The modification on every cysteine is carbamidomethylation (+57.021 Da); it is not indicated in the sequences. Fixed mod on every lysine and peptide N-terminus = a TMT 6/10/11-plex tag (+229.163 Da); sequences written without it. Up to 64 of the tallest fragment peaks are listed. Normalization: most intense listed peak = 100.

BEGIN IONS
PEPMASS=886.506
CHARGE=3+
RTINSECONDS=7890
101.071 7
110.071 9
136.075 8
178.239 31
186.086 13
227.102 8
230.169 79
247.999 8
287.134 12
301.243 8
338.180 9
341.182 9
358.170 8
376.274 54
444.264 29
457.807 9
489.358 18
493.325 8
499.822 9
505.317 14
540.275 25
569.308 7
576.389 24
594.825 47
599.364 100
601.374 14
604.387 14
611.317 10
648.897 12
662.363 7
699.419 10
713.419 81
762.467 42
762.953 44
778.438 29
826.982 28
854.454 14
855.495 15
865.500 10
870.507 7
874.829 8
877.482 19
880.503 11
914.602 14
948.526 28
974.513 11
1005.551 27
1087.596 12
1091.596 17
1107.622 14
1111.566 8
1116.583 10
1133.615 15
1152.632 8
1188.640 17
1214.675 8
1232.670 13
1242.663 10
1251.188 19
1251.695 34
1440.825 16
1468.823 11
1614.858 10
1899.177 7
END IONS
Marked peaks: 376.274 is y(1) +K; 489.358 is y(2) +L; 576.389 is y(3) +S; 762.467 is y(4) +W; 948.526 is y(6) +AD; 1005.551 is y(7) +G; 1133.615 is y(8) +Q; 1232.670 is y(9) +V; 1107.622 is y(16)^2+; 444.264 is b(2) +VD; 914.602 is b(4) +IK; 457.807 is b(4)^2+; 493.325 is b(5)^2+ +A; 599.364 is b(7)^2+ +PD; 648.897 is b(8)^2+ +V; 713.419 is b(9)^2+ +E; 762.953 is b(10)^2+ +V; 826.982 is b(11)^2+ +Q; 855.495 is b(12)^2+ +G; 1116.583 is y(8)-NH3; 1214.675 is y(9)-H2O; 301.243 is a(1); 880.503 is p-H2O^3+; 186.086 is QG internal; 101.071 is immonium Q; 230.169 is intact tag
Sequences that fit:
1. VDIKAPDVEVQGADWSLK, probability 0.99
Molecular formula: C112[13C]12H200N25[15N]3O35; Theoretical neutral mass: 2656.5045 Da; Matched intensity: 58%; Bond coverage: 13 of 17; Protein: AHNAK nucleoprotein (AHNAK, A0ABI8ARF9); Location: 1029-1046; Species: Felis catus; Measured neutral mass: 2656.496 Da

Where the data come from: Sampled organism(s): Felis catus. Conditions of this sample: material: kidney cortex. Enzyme: trypsin. Mass spectrometer used: Orbitrap Fusion Lumos.